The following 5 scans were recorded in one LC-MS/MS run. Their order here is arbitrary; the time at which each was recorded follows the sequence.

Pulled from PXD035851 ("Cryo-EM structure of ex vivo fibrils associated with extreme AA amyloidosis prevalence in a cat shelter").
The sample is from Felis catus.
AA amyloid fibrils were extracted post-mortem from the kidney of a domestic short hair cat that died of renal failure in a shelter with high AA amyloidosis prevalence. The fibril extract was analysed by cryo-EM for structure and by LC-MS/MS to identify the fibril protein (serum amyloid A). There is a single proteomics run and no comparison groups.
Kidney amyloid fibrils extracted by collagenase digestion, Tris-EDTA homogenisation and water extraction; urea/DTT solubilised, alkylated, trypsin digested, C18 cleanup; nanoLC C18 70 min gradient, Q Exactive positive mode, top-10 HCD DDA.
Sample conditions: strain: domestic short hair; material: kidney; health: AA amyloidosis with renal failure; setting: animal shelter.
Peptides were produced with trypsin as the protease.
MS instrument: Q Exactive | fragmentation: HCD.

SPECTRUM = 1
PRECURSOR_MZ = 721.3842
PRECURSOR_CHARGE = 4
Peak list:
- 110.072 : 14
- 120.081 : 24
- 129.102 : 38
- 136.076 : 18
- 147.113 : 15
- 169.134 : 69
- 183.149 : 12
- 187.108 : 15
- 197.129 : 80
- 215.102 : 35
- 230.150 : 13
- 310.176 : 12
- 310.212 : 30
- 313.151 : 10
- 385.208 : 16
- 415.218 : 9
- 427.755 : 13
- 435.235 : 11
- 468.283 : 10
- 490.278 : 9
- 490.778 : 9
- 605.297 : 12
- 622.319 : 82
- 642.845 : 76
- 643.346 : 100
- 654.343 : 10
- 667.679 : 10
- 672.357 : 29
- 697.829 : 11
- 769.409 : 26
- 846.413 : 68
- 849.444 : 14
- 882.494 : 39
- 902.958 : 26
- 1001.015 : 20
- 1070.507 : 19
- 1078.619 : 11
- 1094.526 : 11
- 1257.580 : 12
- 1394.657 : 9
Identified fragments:
147.113,y1
310.176,y2
622.319,y5
849.444,y8
1094.526,y10
1257.580,y11
1394.657,y12
697.829,y12^2
846.413,y15^2
902.958,y16^2
1001.015,y18^2
667.679,y18^3
215.102,b2
415.218,b4
672.357,b6
769.409,b7
385.208,b7^2
882.494,b8
490.278,b9^2
1078.619,b10
129.102,y1-18
605.297,y5-17
654.343,b6-18
187.108,a2
169.134,int. PV-28
197.129,int. PV
230.150,int. TK
310.212,int. IPV
313.151,int. PTN
435.235,int. PTVH
468.283,int. KEPI
110.072,imm H
136.076,imm Y
490.778,b9^2 M+1
Match: VDVTKEPIPVLPTVHYNMGGIPTNYK
Confidence: firm, 99%
Elution time: 56.2 minutes

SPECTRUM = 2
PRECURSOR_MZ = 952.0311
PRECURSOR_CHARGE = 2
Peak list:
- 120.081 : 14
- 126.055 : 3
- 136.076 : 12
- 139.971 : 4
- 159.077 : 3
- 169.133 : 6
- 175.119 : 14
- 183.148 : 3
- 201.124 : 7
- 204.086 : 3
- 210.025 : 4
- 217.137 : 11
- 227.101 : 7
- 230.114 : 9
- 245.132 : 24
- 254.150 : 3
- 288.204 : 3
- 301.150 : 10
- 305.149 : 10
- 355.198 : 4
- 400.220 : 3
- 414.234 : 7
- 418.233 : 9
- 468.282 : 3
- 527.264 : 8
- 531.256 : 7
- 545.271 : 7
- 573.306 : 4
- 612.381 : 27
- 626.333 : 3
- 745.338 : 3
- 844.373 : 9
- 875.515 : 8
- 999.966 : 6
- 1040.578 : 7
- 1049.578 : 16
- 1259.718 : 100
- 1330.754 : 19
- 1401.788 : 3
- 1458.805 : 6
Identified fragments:
175.119,y1
288.204,y2
875.515,y7
1049.578,y9
1259.718,y11
1330.754,y12
1401.788,y13
1458.805,y14
245.132,b2
573.306,b6
626.333,b7-18
217.137,a2
159.077,int. TG
201.124,int. VT
230.114,int. TGA
301.150,int. TGAA
120.081,imm F
Match: LMVTGAAPISSPVLMFLR
Confidence: firm, 99%
Elution time: 73.3 minutes

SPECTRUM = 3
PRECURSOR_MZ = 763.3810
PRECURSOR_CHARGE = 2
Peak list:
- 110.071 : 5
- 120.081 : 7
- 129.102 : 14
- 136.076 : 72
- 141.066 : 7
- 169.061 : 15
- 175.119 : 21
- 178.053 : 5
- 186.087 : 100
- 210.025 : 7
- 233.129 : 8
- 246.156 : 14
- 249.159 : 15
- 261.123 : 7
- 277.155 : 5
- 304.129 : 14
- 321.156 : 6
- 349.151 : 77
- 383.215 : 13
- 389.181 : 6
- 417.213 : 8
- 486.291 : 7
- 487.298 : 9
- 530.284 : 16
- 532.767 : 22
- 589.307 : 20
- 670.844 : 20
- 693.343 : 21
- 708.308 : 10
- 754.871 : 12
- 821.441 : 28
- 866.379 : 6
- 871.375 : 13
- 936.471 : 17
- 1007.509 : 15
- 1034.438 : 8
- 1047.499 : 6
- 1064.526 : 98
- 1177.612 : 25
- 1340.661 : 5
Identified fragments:
175.119,y1
246.156,y2
383.215,y3
530.284,y4
693.343,y5
821.441,y6
936.471,y7
1007.509,y8
1064.526,y9
532.767,y9^2
1177.612,y10
589.307,y10^2
1340.661,y11
670.844,y11^2
186.087,b2
349.151,b3
417.213,b8^2
1047.499,y9-17
169.061,b2-17
321.156,a3
754.871,prec-17^2
249.159,int. YI-28
277.155,int. YI
110.071,imm H
120.081,imm F
136.076,imm Y
Match: ANYIGADKYFHAR
Confidence: firm, 99%
Elution time: 47.5 minutes

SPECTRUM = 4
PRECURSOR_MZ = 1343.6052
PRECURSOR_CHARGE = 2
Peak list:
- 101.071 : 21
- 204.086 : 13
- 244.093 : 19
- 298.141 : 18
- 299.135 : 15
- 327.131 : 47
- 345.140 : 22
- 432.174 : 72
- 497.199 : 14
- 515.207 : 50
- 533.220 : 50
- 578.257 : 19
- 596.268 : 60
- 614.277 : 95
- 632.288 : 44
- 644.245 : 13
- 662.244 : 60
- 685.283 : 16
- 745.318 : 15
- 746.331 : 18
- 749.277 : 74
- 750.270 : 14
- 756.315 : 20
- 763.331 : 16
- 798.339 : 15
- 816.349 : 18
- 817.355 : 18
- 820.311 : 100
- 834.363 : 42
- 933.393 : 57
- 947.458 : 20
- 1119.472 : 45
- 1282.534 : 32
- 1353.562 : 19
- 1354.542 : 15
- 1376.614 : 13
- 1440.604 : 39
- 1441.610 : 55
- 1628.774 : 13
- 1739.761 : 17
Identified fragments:
662.244,y5
749.277,y6
820.311,y7
933.393,y8
1119.472,y9
1282.534,y10
1353.562,y11
1440.604,y12
1739.761,y15
432.174,b4
533.220,b5
632.288,b6
763.331,b7
834.363,b8
947.458,b9
644.245,y5-18
685.283,y6-64
756.315,y7-64
1376.614,y12-64
299.135,b3-18
515.207,b5-18
614.277,b6-18
745.318,b7-18
816.349,b8-18
244.093,int. QD
327.131,int. TQD-18
345.140,int. TQD
101.071,imm Q
817.355,b8-18 M+1
1441.610,y12 M+1
Match: STQDTVMALDALSAYWIASHTM[Oxidation]EE
Confidence: firm, 98%
Elution time: 77.2 minutes

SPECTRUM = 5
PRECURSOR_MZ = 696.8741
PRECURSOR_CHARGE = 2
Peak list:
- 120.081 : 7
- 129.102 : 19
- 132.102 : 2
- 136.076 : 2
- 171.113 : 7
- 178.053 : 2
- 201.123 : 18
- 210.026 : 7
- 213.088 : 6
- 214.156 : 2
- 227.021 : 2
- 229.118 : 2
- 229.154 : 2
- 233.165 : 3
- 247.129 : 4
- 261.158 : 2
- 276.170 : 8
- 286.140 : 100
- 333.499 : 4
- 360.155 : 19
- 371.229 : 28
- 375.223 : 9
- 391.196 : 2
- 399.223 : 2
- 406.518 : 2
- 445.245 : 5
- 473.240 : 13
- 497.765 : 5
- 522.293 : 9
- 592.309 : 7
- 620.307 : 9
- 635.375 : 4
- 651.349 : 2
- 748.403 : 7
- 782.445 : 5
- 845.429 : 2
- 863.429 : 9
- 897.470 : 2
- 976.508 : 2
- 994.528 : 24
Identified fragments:
132.102,y1
247.129,y2
375.223,y3
522.293,y4
635.375,y5
782.445,y6
897.470,y7
994.528,y8
497.765,y8^2
171.113,b2
286.140,b3
399.223,b4
229.118,y2-18
976.508,y8-18
371.229,a4
213.088,int. PD
233.165,int. FL-28
261.158,int. FL
276.170,int. FK
360.155,int. PDF
391.196,int. FKD
473.240,int. IPDF
620.307,int. PDFLF
748.403,int. PDFLFK
120.081,imm F
Match: LGDIPDFLFKDL
Confidence: firm, 99%
Elution time: 75.0 minutes